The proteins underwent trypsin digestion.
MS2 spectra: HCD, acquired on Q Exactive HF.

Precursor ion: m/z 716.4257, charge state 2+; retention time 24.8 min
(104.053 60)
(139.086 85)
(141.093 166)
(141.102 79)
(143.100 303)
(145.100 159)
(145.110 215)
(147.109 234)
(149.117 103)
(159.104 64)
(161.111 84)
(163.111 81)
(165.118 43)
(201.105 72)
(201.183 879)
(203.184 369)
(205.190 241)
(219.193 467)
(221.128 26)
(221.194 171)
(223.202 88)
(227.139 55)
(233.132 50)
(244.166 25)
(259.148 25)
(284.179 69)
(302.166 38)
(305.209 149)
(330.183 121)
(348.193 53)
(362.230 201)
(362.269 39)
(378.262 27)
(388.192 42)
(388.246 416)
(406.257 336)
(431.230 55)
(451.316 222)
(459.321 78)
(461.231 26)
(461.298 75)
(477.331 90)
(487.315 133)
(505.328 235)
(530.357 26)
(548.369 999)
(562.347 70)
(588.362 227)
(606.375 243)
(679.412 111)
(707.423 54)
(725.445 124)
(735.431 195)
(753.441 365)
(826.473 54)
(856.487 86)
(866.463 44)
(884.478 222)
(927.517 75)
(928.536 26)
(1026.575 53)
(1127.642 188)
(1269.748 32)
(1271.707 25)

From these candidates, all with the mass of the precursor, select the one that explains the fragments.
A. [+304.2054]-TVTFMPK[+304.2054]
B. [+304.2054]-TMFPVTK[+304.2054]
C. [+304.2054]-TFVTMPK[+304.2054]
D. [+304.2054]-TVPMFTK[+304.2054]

Final answer: A, [+304.2054]-TVTFMPK[+304.2054].

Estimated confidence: 99%
Matched peaks: 104.053 [immonium M], 305.209 [tag ion], 348.193 [int(VTF)], 378.262 [a1], 406.257 [b1], 451.316 [y1], 477.331 [a2], 487.315 [b2-H2O], 505.328 [b2], 530.357 [y2-H2O], 548.369 [y2], 588.362 [b3-H2O], 606.375 [b3], 679.412 [y3], 707.423 [precursor-H2O^2+], 725.445 [a4], 735.431 [b4-H2O], 753.441 [b4], 826.473 [y4], 856.487 [a5], 866.463 [b5-H2O], 884.478 [b5], 927.517 [y5]